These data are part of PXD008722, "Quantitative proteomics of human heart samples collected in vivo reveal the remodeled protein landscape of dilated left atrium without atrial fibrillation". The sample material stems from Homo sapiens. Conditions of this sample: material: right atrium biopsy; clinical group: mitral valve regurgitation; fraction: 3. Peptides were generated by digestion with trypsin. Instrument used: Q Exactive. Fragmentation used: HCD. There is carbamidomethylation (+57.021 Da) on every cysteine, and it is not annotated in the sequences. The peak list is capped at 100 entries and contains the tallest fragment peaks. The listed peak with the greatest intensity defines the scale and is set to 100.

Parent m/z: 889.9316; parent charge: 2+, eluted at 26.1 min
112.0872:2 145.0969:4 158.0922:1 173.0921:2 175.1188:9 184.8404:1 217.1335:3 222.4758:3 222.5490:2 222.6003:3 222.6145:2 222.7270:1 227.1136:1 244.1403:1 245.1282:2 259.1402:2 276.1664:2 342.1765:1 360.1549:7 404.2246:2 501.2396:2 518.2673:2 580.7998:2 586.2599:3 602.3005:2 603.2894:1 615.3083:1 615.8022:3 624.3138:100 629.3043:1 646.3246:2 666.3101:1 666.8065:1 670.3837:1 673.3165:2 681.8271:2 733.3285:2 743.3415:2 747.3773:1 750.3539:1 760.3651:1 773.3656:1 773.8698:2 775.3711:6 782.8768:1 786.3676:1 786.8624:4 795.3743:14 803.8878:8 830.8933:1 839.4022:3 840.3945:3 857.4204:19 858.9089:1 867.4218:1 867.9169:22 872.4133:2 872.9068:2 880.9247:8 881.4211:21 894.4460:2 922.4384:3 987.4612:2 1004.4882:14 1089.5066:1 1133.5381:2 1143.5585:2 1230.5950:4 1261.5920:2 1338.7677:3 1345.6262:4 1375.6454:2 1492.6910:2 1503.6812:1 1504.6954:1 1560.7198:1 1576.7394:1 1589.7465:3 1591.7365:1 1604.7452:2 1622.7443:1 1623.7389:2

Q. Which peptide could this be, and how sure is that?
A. TAPFDSRFPNQNQTR, very high

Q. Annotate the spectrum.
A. y1 at 175.1188; y2 at 276.1664; y3 at 404.2246; y4 at 518.2673; y5 at 646.3246; y6 at 760.3651; y7 at 857.4204; y8 at 1004.4882; y9++ at 580.7998; y10++ at 624.3138; y11++ at 681.8271; y13++ at 803.8878; y14++ at 839.4022; b2 at 173.0921; b7 at 775.3711; b8 at 922.4384; b10 at 1133.5381; b11 at 1261.5920; b12 at 1375.6454; b13 at 1503.6812; b14 at 1604.7452; y1-NH3 at 158.0922; y2-NH3 at 259.1402; y4-NH3 at 501.2396; y5-NH3 at 629.3043; y6-NH3 at 743.3415; y7-NH3 at 840.3945; y8-NH3 at 987.4612; y9-NH3 at 1143.5585; y10-NH3 at 1230.5950; y10-H2O++ at 615.3083; y10-NH3++ at 615.8022; y11-NH3 at 1345.6262; y11-NH3++ at 673.3165; y12-NH3 at 1492.6910; y13-NH3 at 1589.7465; y13-NH3++ at 795.3743; y14-NH3++ at 830.8933; a2 at 145.0969; a7 at 747.3773; a8 at 894.4460; a14 at 1576.7394; p-H2O++ at 880.9247; p-NH3++ at 881.4211; int. PF-CO at 217.1335; int. SR at 244.1403; int. PF at 245.1282; int. PFD at 360.1549; int. PFDSR at 603.2894; int. PFDSRF at 750.3539; imm(R-NH3) at 112.0872; b13 isotope at 1504.6954

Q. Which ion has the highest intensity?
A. The ion at m/z 624.3138 is y10++, corresponding to the last 10 residues (SRFPNQNQTR), charge 2+.

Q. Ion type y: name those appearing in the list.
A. y1, y2, y3, y4, y5, y6, y7, y8, y9, y10, y11, y13 and y14.

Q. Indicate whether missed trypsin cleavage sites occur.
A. 1; cleavage was missed after R7.